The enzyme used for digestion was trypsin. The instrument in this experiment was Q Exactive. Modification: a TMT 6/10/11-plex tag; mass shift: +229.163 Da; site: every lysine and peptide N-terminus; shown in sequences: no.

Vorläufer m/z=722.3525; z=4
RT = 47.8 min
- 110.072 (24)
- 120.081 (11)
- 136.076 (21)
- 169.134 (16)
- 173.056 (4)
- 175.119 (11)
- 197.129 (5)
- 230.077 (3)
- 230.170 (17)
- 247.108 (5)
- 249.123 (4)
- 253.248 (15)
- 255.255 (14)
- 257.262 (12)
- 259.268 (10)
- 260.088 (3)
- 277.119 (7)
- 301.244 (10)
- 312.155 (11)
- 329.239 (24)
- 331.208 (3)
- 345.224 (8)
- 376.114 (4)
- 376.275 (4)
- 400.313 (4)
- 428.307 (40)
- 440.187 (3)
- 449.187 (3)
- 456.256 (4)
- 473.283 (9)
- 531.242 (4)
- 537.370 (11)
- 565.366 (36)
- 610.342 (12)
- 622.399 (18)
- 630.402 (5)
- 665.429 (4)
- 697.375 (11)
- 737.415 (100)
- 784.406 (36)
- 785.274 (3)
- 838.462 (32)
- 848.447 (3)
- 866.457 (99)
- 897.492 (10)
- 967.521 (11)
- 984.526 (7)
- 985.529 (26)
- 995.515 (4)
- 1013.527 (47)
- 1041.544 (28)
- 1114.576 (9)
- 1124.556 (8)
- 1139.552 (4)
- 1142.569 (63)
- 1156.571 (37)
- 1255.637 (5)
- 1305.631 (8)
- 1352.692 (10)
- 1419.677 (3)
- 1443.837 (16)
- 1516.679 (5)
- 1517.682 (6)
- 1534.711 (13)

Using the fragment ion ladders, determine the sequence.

The precursor has m/z 722.3525 and charge 4+, which gives a neutral mass of 2885.381 Da.

y ladder from the C-terminus, baseline water + proton = 19.018:
y1 175.119: +156.101 = R
y3 345.224: +170.105 = maybe A + V, or G + L/I; order not shown
y4 473.283: +128.059 = Q
y5 610.342: +137.059 = H
y6 697.375: +87.033 = S
y7 784.406: +87.031 = S
y8 897.492: +113.086 = L/I
y9 984.526: +87.034 = S
y10 1041.544: +57.018 = G
y11 1156.571: +115.027 = D
y12 1255.637: +99.066 = V
y13 1352.692: +97.055 = P
How far from the last y ion to MH+? 1533.70 = a stretch that the mass alone does not identify

For the b series, read from the N-terminus and start from a proton (1.007):
b1 329.239: +328.232 = V with the terminal +229.16
b2 428.307: +99.068 = V
b3 565.366: +137.059 = H
b5 737.415: +172.049 = maybe D + G; order not shown
b6 866.457: +129.042 = E
b7 1013.527: +147.070 = F
b8 1142.569: +129.042 = E
b9 1305.631: +163.062 = Y
b10 1419.677: +114.046 = N
b11 1534.711: +115.034 = D

What the steps support is VVH(172.049 Da)EFEYNDPVDGSLSSHQ(170.105 Da)R; they leave the rest open. L stands for leucine or isoleucine, which have the same mass.

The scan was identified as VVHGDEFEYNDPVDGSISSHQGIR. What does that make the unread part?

The gap of 172.049 is GD, calculated 172.048.
The gap of 170.105 is GI, calculated 170.106.
Peptide mass: 2885.378 Da (calculated).

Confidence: confident, 99%
Fragment annotation: 737.415 is b5, 866.457 is b6, 1142.569 is b8, 1013.527 is b7, 428.307 is b2, 1156.571 is y11, 565.366 is b3, 784.406 is y7, 838.462 is a6, 1041.544 is y10, 985.529 is a7, 329.239 is b1, 110.072 is Imm-H, 136.076 is Imm-Y, 230.170 is whole tag, 169.134 is int(PV-CO), 1534.711 is b11, 610.342 is y5, 312.155 is int(DPV), 120.081 is Imm-F, 697.375 is y6, 537.370 is a3, 175.119 is y1, 897.492 is y8, 1352.692 is y13, 301.244 is a1, 1114.576 is a8, 473.283 is y4, 1124.556 is b8-H2O, 345.224 is y3, 1305.631 is b9, 984.526 is y9, 277.119 is int(EF), 1517.682 is b11-NH3, 1255.637 is y12, 197.129 is int(PV), 1516.679 is b11-H2O, 456.256 is y4-NH3, 995.515 is b7-H2O, 173.056 is int(GD), 249.123 is int(EF-CO), 400.313 is a2, 1139.552 is y11-NH3, 230.077 is int(ND), 440.187 is int(SSHQ), 1419.677 is b10, 848.447 is b6-H2O, 260.088 is int(DGS)